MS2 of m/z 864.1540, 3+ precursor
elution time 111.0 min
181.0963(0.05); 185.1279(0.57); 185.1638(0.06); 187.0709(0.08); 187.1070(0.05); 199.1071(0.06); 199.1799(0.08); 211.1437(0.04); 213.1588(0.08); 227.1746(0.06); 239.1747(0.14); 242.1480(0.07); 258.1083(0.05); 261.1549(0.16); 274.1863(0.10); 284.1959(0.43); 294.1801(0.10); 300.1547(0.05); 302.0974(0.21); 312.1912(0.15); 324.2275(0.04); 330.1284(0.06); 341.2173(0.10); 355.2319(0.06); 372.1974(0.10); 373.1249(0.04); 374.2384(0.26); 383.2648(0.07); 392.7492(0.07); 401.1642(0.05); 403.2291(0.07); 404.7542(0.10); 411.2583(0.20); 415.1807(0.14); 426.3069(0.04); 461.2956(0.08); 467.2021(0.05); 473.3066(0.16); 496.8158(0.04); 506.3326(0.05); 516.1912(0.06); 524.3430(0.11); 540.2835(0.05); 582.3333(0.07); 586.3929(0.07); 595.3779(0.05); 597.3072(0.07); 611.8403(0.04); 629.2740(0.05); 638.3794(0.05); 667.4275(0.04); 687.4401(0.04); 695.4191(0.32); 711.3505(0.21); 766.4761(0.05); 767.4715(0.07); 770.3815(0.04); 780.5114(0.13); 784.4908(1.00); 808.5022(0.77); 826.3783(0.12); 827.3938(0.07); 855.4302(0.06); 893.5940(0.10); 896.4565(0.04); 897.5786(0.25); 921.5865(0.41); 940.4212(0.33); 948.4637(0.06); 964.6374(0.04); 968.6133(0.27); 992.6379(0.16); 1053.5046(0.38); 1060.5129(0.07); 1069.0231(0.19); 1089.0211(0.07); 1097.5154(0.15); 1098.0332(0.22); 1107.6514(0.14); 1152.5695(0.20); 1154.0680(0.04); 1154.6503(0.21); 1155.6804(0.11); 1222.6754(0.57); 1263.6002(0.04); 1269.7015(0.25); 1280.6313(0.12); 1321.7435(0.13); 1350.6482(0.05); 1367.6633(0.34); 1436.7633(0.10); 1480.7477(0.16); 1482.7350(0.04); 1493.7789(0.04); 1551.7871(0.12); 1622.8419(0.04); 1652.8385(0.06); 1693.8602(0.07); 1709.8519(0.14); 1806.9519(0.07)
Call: TNRPLLIIADDVDGEALPTLVLNK - 99%
PTMs: none | Share of listed intensity explained: 61% | Bond coverage: 19 of 23 | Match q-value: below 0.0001 | Protein: Chaperonin GroEL (groEL, Q8CWW6) | Taxon: Streptococcus mutans | Neutral mass: 2589.440 Da | Order not shown by the fragments: T1-R3, P4-L5, N23-K24
Fragment annotation: 181.0963 [internal PT-H2O], 185.1279 [internal IA], 185.1638 [internal LV-CO], 187.0709 [internal AD], 199.1071 [internal PT], 199.1799 [internal LL-CO], 211.1437 [internal PL], 213.1588 [internal LV], 227.1746 [internal LL], 258.1083 [internal GEA], 261.1549 [y2], 294.1801 [internal LPT-H2O], 300.1547 [internal IAD], 302.0974 [internal ADD], 312.1912 [internal LPT], 324.2275 [internal PLL], 330.1284 [internal DDV], 372.1974 [b3], 374.2384 [y3], 392.7492 [y7^2], 401.1642 [internal ADDV], 404.7542 [b7^2], 411.2583 [internal PTLV], 415.1807 [internal IADD], 461.2956 [b8^2], 473.3066 [y4], 496.8158 [b9^2], 524.3430 [internal PTLVL], 582.3333 [b5], 586.3929 [y5], 611.8403 [b11^2], 667.4275 [a6], 687.4401 [y6], 695.4191 [b6], 766.4761 [y7-H2O], 767.4715 [y7-NH3], 780.5114 [a7], 784.4908 [y7], 808.5022 [b7], 893.5940 [a8], 897.5786 [y8], 921.5865 [b8], 968.6133 [y9], 1107.6514 [b10], 1222.6754 [b11], 1269.7015 [y12], 1321.7435 [b12], 1436.7633 [b13], 1493.7789 [b14], 1622.8419 [b15], 1652.8385 [y16-NH3], 1693.8602 [b16], 1806.9519 [b17]

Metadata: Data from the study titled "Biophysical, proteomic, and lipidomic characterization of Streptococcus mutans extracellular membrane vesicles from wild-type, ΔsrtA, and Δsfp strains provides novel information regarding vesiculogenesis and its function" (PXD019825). This one is from Streptococcus mutans serotype C. The sample: material: cytoplasmic membrane; medium: Terleckyj defined medium; genotype: srtA deletion. Proteins were subjected to digestion with trypsin. Spectrometer: Q Exactive HF.